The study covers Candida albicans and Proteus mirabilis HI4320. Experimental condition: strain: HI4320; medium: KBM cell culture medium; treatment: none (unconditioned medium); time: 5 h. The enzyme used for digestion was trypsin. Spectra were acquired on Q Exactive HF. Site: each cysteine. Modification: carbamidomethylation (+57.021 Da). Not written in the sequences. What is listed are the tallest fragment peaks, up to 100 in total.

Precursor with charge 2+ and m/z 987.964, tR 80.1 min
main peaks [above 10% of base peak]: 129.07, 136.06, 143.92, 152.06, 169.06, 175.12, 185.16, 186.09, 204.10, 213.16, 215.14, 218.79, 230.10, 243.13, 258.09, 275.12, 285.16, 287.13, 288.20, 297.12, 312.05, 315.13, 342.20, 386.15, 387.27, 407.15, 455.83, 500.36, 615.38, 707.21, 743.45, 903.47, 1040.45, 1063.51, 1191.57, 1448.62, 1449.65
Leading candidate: VLEGQPCQCCGADLVLR
Reliability: 99%
Modifications: only the fixed ones; Formula: C80H135N25O27S3; Calculated monoisotopic mass: 1973.9121 Da; Precursor neutral mass: 1973.913 Da; Residues the ladder does not order: V1-L2, G4-Q5, P6-C7, G11-A12
Ion assignments: 175.12 y1, 288.20 y2, 387.27 y3, 500.36 y4, 615.38 y5, 743.45 y7, 903.47 y8, 1063.51 y9, 1191.57 y10, 1448.62 y12, 213.16 b2, 342.20 b3, 185.16 a2, 129.07 internal GA, 186.09 internal GQ, 215.14 internal LE-28, 230.10 internal PC-28, 243.13 internal LE, 258.09 internal PC, 297.12 internal EGQ-18, 315.13 internal EGQ, 386.15 internal QPC